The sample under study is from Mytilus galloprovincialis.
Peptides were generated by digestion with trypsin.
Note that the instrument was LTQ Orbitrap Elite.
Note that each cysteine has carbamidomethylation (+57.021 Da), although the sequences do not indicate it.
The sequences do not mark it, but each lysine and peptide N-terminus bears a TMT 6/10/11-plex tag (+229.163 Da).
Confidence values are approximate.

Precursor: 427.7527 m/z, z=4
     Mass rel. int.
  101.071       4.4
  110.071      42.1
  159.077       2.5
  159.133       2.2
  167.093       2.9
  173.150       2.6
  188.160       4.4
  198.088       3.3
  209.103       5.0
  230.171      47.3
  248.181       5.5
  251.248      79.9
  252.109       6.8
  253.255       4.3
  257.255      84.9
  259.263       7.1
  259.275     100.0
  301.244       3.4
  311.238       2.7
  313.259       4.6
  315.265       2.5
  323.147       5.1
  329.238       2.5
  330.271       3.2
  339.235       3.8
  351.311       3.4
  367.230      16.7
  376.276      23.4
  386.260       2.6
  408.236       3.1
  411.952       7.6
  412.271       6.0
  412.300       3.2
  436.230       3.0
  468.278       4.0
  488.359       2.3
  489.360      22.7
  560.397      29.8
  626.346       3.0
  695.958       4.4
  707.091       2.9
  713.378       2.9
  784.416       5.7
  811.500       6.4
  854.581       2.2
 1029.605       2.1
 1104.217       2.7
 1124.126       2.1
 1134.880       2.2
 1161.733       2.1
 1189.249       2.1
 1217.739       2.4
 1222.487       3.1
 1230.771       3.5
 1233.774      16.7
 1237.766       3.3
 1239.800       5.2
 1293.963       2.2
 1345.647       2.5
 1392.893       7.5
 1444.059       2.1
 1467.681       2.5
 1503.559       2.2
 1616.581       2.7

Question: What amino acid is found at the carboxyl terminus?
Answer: That is lysine (K).

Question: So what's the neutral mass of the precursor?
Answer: It is 1706.982 Da, since (m/z − 1.00728) × 4 gives that value.

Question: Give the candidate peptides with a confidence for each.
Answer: HTTGSALGGHAIK
Assignment confidence: 99%
Could also be: none close

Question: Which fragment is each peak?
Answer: 110.07 = immonium H | 230.17 = tag ion | 252.11 = int GGH | 323.15 = int GGHA | 339.24 = a(1) | 367.23 = b(1) | 376.28 = y(1) | 468.28 = b(2) | 489.36 = y(2) | 560.40 = y(3) | 626.35 = b(4) | 713.38 = b(5) | 784.42 = b(6) | 811.50 = y(6)

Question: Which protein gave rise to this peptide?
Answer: Cathepsin B-like cysteine proteinase (MGAL_10B076451, A0A8B6DHE3), residues 273 to 285.

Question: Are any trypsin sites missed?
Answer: None.

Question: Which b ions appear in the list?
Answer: b1, b2, b4, b5 and b6.

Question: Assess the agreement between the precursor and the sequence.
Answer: The calculated m/z is 427.7531, so the error is -1.0 ppm.